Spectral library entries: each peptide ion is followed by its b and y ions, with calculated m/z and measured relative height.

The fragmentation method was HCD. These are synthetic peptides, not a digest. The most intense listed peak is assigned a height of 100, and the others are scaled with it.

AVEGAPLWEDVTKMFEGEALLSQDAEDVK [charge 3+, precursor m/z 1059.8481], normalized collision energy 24
  147.11: 21 (y1)
  171.11: 26 (b2)
  246.18: 13 (y2)
  300.16: 10 (b3)
  357.18: 16 (b4)
  361.21: 14 (y3)
  428.21: 69 (b5)
  490.25: 8 (y4)
  502.75: 1 (y9^2)
  525.27: 4 (b6)
  559.29: 4 (y10^2)
  561.29: 11 (y5)
  594.81: 2 (y11^2)
  638.35: 10 (b7)
  676.31: 15 (y6)
  687.84: 1 (y13^2)
  752.36: 3 (y14^2)
  764.38: 4 (b14^2)
  804.37: 26 (y7)
  824.43: 11 (b8)
  825.90: 2 (y15^2)
  837.91: 4 (b15^2)
  891.41: 84 (y8)
  891.42: 84 (y16^2)
  902.43: 9 (b16^2)
  930.95: 7 (b17^2)
  953.47: 5 (b9)
  995.47: 14 (b18^2)
  1004.49: 54 (y9)
  1005.99: 3 (y18^2)
  1030.99: 26 (b19^2)
  1055.52: 4 (y19^2)
  1068.50: 3 (b10)
  1087.53: 22 (b20^2)
  1113.04: 6 (y20^2)
  1117.57: 24 (y10)
  1144.07: 15 (b21^2)
  1167.57: 5 (b11)
  1177.56: 9 (y21^2)
  1187.59: 9 (b22^2)
  1188.61: 18 (y11)
  1251.61: 4 (b23^2)
  1268.62: 3 (b12)
  1270.60: 10 (y22^2)
  1317.65: 5 (y12)
  1327.14: 3 (y23^2)
  1344.65: 4 (b25^2)
  1374.67: 11 (y13)
  1375.67: 100 (y24^2)
  1411.18: 3 (y25^2)
  1439.69: 14 (y26^2)
  1503.72: 6 (y14)
  1504.22: 13 (y27^2)
  1516.22: 3 (b28^2)

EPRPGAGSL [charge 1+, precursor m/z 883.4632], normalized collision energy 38
  383.20: 9 (b3)
  501.27: 35 (y6)
  657.37: 4 (y7)
  752.37: 8 (b8)
  754.42: 100 (y8)

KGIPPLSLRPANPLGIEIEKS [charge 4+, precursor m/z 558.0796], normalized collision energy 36
  106.05: 4 (y1)
  186.12: 1 (b2)
  234.14: 7 (y2)
  238.64: 1 (y4^2)
  247.16: 1 (b5^2)
  299.21: 6 (b3)
  303.70: 1 (b6^2)
  347.22: 1 (b7^2)
  359.70: 1 (y6^2)
  363.19: 4 (y3)
  396.26: 5 (b4)
  415.59: 1 (b12^3)
  447.94: 1 (b13^3)
  476.27: 5 (y4)
  481.81: 1 (b9^2)
  493.28: 2 (y9^2)
  565.86: 6 (b11^2)
  605.31: 7 (y5)
  606.40: 1 (b6)
  622.88: 100 (b12^2)
  644.37: 1 (y18^3)
  671.40: 1 (b13^2)
  718.40: 2 (y6)
  727.95: 2 (b14^2)
  756.46: 7 (b15^2)
  775.42: 17 (y7)
  812.46: 1 (y15^2)
  813.00: 1 (b16^2)
  877.52: 1 (b17^2)
  888.50: 1 (y8)
  985.56: 1 (y9)

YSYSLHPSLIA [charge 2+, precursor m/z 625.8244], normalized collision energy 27
  203.14: 26 (y2)
  251.10: 42 (b2)
  316.22: 1 (y3)
  403.26: 1 (y4)
  414.17: 2 (b3)
  468.22: 7 (b8^2)
  500.31: 17 (y5)
  500.78: 1 (y9^2)
  524.76: 16 (b9^2)
  581.30: 6 (b10^2)
  614.28: 2 (b5)
  637.37: 9 (y6)
  750.45: 6 (y7)
  751.34: 24 (b6)
  837.48: 23 (y8)
  848.39: 1 (b7)
  935.43: 9 (b8)
  1000.55: 51 (y9)
  1048.51: 100 (b9)
  1087.58: 27 (y10)
  1161.59: 9 (b10)

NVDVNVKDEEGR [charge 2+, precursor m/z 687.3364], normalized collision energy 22
  214.12: 48 (b2)
  232.14: 41 (y2)
  329.15: 41 (b3)
  523.27: 69 (y9^2)
  580.78: 100 (y10^2)
  733.35: 43 (y6)
  884.45: 40 (b8)
  946.46: 44 (y8)
  1160.55: 74 (y10)

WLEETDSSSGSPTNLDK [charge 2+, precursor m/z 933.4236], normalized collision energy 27
  147.11: 9 (y1)
  262.14: 30 (y2)
  300.17: 77 (b2)
  375.22: 14 (y3)
  429.21: 37 (b3)
  489.27: 15 (y4)
  558.26: 23 (b4)
  590.31: 5 (y5)
  654.80: 3 (y13^2)
  659.30: 6 (b5)
  687.37: 100 (y6)
  774.40: 17 (y7)
  783.84: 7 (y15^2)
  831.42: 55 (y8)
  840.38: 7 (y16^2)
  861.36: 5 (b7)
  918.45: 63 (y9)
  948.39: 5 (b8)
  1005.48: 53 (y10)
  1092.52: 66 (y11)
  1179.48: 7 (b11)
  1207.54: 67 (y12)
  1308.59: 88 (y13)
  1377.58: 2 (b13)
  1437.63: 62 (y14)
  1491.62: 3 (b14)
  1566.68: 97 (y15)
  1604.71: 3 (b15)
  1679.76: 14 (y16)
  1719.73: 4 (b16)